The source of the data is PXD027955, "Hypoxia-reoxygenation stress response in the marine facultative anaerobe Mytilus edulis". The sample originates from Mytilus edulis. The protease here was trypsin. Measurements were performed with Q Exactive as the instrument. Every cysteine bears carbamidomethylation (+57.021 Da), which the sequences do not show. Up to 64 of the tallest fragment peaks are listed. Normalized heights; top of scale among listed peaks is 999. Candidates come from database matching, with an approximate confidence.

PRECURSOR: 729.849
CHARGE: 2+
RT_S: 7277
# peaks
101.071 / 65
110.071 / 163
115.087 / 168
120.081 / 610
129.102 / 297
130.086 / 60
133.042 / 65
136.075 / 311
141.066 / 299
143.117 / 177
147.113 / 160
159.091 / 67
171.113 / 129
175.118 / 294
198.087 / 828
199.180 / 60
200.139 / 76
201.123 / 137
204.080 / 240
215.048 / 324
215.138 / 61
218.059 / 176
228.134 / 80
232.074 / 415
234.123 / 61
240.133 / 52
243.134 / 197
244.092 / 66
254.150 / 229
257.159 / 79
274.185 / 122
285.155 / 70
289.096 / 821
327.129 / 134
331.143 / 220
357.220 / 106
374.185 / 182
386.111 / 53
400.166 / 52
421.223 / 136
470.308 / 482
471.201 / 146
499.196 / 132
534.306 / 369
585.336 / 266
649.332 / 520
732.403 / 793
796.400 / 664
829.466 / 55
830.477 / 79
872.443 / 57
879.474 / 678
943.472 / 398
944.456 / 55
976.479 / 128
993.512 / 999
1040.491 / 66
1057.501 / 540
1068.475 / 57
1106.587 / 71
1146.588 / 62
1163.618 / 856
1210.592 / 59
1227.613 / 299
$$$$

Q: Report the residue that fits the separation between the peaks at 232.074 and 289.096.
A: The residue mass of glycine (G) is 57.021, which matches the gap of 57.022.

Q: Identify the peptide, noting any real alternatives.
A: ACGLNFFDLM[Oxidation]VR (secure)

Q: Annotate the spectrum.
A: 120.081: F immonium | 133.042: C(cam) immonium | 175.118: y1 | 204.080: a2 | 232.074: b2 | 257.159: y2-NH3 | 274.185: y2 | 285.155: int. GLN | 289.096: b3 | 331.143: int. CGL | 421.223: y3 | 470.308: y4-CH4SO | 499.196: b5-NH3 | 534.306: y4 | 585.336: y5-CH4SO | 649.332: y5 | 732.403: y6-CH4SO | 796.400: y6 | 879.474: y7-CH4SO | 943.472: y7 | 993.512: y8-CH4SO | 1040.491: y8-NH3 | 1057.501: y8 | 1163.618: y10-CH4SO | 1210.592: y10-NH3 | 1227.613: y10